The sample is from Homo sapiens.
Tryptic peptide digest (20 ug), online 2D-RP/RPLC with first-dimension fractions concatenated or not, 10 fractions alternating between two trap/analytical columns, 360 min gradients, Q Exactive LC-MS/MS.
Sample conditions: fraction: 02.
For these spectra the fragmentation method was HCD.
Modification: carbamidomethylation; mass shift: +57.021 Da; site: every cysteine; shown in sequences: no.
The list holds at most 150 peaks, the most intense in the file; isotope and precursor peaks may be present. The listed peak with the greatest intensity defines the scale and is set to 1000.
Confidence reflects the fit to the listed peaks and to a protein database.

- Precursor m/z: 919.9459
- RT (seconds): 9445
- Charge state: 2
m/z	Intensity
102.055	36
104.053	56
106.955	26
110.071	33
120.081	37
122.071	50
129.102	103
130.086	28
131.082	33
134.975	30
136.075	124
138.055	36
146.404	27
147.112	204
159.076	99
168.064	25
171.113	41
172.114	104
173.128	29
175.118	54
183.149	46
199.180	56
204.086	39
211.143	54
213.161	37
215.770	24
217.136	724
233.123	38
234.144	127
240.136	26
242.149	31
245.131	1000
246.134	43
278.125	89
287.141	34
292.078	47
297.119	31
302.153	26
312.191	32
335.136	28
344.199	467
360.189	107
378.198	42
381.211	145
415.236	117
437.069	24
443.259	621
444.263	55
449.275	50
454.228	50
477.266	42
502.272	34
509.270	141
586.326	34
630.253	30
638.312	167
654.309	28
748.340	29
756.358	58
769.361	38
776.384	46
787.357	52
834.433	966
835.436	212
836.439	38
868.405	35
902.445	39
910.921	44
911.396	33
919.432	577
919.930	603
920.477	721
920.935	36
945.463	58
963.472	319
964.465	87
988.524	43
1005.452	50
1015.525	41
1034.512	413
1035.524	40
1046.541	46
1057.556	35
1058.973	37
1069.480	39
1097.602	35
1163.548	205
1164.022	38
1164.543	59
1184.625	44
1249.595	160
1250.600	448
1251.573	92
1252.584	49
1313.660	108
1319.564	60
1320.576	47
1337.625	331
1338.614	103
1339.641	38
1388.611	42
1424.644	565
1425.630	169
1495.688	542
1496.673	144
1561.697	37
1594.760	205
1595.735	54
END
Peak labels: immonium E 102.055, immonium M 104.053, immonium F 120.081, y1-H2O 129.102, y1-NH3 130.086, int AS-CO 131.082, y1 147.112, int AS 159.076, int VA 171.113, int LV 213.161, a2 217.136, y2 234.144, b2 245.131, b2 iso1 246.134, b3 344.199, y3 381.211, b4 415.236, int PVEQ 454.228, b5 502.272, y4 509.270, y5 638.312, y14^2 748.340, b8-H2O 787.357, y7 834.433, y7 iso1 835.436, y7 iso2 836.439, y8-H2O 945.463, y8 963.472, b10 1005.452, y9 1034.512, y9 iso1 1035.524, y10 1163.548, y10 iso1 1164.543, y12 1337.625, y13 1424.644, y14 1495.688, y15 1594.760
Interpretation: MLVASSSEAEPVEQFSK
Estimated confidence: 0.99
Chemical formula: C79H127N19O29S
Theoretical neutral mass: 1837.8768 Da
Mass error: +0.3 ppm
Cleavages seen: 13 of 16
Protein's organism: Homo sapiens
Precursor neutral mass: 1837.877 Da
Order not shown by the fragments: M1-L2, P11-V12